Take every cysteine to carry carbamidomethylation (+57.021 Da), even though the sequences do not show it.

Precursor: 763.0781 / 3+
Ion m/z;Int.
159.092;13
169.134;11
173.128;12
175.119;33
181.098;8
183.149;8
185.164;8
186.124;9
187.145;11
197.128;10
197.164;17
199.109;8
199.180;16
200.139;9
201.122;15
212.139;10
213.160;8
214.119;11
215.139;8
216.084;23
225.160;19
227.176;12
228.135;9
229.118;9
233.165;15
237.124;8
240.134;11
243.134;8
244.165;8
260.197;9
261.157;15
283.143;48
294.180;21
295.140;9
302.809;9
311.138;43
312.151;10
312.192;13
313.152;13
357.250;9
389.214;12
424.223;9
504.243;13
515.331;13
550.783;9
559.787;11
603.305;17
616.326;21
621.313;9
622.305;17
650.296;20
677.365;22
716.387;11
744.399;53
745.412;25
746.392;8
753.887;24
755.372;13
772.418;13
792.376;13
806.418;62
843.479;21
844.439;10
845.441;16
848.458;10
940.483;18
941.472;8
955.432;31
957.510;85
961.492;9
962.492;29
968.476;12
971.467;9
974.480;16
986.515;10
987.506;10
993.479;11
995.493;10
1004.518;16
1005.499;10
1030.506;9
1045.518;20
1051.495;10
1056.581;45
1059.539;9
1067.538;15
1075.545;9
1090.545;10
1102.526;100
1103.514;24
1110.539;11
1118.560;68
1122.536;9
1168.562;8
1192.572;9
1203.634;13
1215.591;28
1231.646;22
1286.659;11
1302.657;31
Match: RPFYIEPTNIVNVNDVIQR
Confidence in the match: 0.99
PTMs: none
Elemental formula: C103H163N29O30
Calculated monoisotopic mass: 2286.2121 Da
Cleavages seen: 8 of 18
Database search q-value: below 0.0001
Protein match: Neutral amino acid transporter 9 (Slc38a9, Q8BGD6)
Organism: Mus musculus
Identified fragments: {"175.119": "y1", "515.331": "y4", "744.399": "y6", "957.510": "y8", "1056.581": "y9", "806.418": "b6", "1004.518": "b8", "1118.560": "b9", "559.787": "b9++", "1231.646": "b10", "616.326": "b10++", "772.418": "b13++", "940.483": "y8-NH3", "986.515": "b8-H2O", "550.783": "b9-H2O++", "295.140": "internal PTN-H2O", "313.152": "internal PTN", "424.223": "internal FYI"}

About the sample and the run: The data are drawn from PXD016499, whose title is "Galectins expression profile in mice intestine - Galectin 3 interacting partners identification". The biological material was derived from Mus musculus. The sample: strain: C57BL/6; material: jejunum enterocytes. Cleaved with trypsin. MS/MS fragmentation: HCD.